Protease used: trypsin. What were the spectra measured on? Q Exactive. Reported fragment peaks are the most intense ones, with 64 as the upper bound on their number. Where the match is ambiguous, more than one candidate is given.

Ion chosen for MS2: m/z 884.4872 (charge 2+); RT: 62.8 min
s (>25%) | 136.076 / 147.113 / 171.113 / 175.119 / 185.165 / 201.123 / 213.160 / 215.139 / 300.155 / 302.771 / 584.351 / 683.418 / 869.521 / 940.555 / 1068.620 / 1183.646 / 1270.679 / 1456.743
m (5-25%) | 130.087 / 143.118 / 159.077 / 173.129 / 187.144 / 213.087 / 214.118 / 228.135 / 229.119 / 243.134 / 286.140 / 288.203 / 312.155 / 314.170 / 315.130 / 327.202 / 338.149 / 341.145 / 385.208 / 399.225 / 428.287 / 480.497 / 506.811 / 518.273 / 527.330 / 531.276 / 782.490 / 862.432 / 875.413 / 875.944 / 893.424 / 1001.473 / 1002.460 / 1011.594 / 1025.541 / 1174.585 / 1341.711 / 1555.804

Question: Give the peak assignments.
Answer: 175.119: y_1, 288.203: y_2, 527.330: y_5, 584.351: y_6, 683.418: y_7, 782.490: y_8, 869.521: y_9, 940.555: y_10, 1011.594: y_11, 1068.620: y_12, 1183.646: y_13, 1270.679: y_14, 1341.711: y_15, 1456.743: y_16, 1555.804: y_17, 213.160: b_2, 185.165: a_2, 159.077: int(AS), 286.140: int(VDA), 314.170: int(VVD), 315.130: int(N(+0.98)GAA), 385.208: int(VVDA)

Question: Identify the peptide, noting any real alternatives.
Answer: IVVDASN(+0.98)GAASVVGPAALR - 0.99

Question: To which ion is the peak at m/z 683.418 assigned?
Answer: The peak at m/z 683.418 is the ion y_7, which here means the last 7 residues (VGPAALR), charge 1+.